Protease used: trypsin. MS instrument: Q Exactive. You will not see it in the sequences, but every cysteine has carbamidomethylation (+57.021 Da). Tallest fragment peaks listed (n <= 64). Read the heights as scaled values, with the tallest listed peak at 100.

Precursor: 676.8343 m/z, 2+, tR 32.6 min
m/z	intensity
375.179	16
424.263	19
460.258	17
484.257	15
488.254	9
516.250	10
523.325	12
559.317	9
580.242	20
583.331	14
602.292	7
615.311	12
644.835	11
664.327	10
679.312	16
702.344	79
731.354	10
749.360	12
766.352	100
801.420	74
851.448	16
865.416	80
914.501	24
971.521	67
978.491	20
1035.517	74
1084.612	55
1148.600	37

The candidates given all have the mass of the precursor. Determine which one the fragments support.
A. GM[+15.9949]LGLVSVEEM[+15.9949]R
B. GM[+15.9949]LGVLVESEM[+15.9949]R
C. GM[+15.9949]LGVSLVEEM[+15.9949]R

The answer is A, GM[+15.9949]LGLVSVEEM[+15.9949]R. Ion matches (b and y): 8 for A, 4 for B and 5 for C.

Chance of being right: 0.99
Identified fragments: 460.258: a(5) | 488.254: b(5) | 523.325: b(6)-CH4SO | 580.242: y(4) | 615.311: y(5)-CH4SO | 644.835: p-CH4SO²⁺ | 679.312: y(5) | 702.344: y(6)-CH4SO | 766.352: y(6) | 865.416: y(7) | 914.501: y(8)-CH4SO | 971.521: y(9)-CH4SO | 978.491: y(8) | 1035.517: y(9) | 1148.600: y(10)